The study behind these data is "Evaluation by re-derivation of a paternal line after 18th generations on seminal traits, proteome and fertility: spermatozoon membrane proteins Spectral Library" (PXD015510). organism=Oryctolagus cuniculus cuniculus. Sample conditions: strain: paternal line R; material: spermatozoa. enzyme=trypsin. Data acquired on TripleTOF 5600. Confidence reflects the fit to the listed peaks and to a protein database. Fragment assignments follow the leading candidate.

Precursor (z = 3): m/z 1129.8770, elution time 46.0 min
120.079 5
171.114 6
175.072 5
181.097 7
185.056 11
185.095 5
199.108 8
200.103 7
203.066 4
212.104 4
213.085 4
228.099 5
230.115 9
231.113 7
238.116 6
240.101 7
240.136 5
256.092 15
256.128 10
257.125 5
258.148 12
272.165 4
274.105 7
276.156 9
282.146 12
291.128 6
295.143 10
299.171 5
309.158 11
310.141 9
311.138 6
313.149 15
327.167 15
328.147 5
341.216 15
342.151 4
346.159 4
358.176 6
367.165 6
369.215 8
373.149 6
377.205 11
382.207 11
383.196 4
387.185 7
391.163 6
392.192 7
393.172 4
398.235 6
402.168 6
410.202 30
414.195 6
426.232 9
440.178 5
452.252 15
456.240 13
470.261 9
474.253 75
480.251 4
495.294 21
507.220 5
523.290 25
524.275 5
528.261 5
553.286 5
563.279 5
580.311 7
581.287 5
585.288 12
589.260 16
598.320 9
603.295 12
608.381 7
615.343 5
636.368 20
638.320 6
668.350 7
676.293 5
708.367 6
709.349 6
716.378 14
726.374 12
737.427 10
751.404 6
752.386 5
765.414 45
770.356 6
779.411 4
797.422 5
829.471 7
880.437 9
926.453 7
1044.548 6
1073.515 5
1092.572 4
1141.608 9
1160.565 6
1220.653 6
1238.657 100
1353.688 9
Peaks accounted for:
ion	m/z
y2+ +EK	276.16
y3+ +T	377.21
y4+ +P	474.25
y5+ +E	603.30
y6+ +L	716.38
y7+ +I	829.47
y9+ +SQ	1044.55
y10+ +P	1141.61
y11+ +P	1238.66
y12+ +D	1353.69
b2+ +DS	203.07
b3+ +A	274.11
b4+ +Q	402.17
b8+	770.36
y2-H2O+	258.15
y4-H2O+	456.24
y5-H2O+	585.29
y8-H2O++	470.26
y11-H2O+	1220.65
y12-H2O++	668.35
b2-H2O+	185.06
b3-H2O+	256.09
a2+	175.07
internal PTG	256.13
internal PPS	282.15
internal QPT-H2O	309.16
internal DPP	310.14
internal PSQ	313.15
internal QPT	327.17
internal EPT	328.15
internal PTGL	369.22
internal QFD	391.16
internal PPSQ	410.20
internal SPTQ	414.20
internal PSQI	426.23
internal PPSQI	523.29
internal PTQFD	589.26
internal PTGLTQ	598.32
internal PPSQIL	636.37
immonium F	120.08
Proposed peptide: DSAQPTGLTQQAEFSPTQFDPPSQILEPTEK (confidence 90%)
Mods: none; Monoisotopic mass: 3386.6154 Da; Matched intensity: 57%; Protein: Leucine rich repeat containing 37A (G1SKG6); Taxon: Oryctolagus cuniculus; Neutral mass: 3386.609 Da; Residues whose order the peaks leave open: D1-S2, P5-L8, T9-F19, S23-Q24, E30-K31